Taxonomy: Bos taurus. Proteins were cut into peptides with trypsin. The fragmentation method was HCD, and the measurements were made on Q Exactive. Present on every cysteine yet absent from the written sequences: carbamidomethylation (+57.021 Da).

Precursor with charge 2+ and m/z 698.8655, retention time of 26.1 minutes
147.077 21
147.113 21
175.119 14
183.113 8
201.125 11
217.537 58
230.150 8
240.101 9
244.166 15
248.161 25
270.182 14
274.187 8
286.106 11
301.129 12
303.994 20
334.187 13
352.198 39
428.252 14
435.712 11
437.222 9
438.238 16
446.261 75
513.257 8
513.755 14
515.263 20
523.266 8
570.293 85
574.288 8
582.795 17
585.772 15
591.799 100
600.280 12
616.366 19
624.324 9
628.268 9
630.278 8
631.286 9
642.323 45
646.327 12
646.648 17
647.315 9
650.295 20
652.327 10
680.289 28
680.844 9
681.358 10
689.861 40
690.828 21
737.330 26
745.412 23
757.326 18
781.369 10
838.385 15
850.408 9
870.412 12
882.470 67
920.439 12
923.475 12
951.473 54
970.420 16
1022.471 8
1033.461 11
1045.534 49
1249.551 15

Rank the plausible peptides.
LTHYHEGLPTTK (prob. 0.99)

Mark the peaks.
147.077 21 none
147.113 21 y(1)
175.119 14 none
183.113 8 none
201.125 11 none
217.537 58 none
230.150 8 y(2)-H2O
240.101 9 none
244.166 15 none
248.161 25 y(2)
270.182 14 none
274.187 8 none
286.106 11 none
301.129 12 internal-HY
303.994 20 none
334.187 13 b(3)-H2O
352.198 39 b(3)
428.252 14 y(4)-H2O
435.712 11 none
437.222 9 none
438.238 16 none
446.261 75 y(4)
513.257 8 none
513.755 14 none
515.263 20 b(4)
523.266 8 y(9)^2
570.293 85 none
574.288 8 none
582.795 17 y(10)-H2O^2
585.772 15 none
591.799 100 y(10)^2
600.280 12 none
616.366 19 y(6)
624.324 9 a(5)
628.268 9 none
630.278 8 none
631.286 9 none
642.323 45 y(11)^2
646.327 12 none
646.648 17 none
647.315 9 none
650.295 20 none
652.327 10 b(5)
680.289 28 none
680.844 9 none
681.358 10 none
689.861 40 precursor-H2O^2
690.828 21 none
737.330 26 none
745.412 23 y(7)
757.326 18 none
781.369 10 b(6)
838.385 15 b(7)
850.408 9 none
870.412 12 none
882.470 67 y(8)
920.439 12 none
923.475 12 a(8)
951.473 54 b(8)
970.420 16 none
1022.471 8 none
1033.461 11 none
1045.534 49 y(9)
1249.551 15 none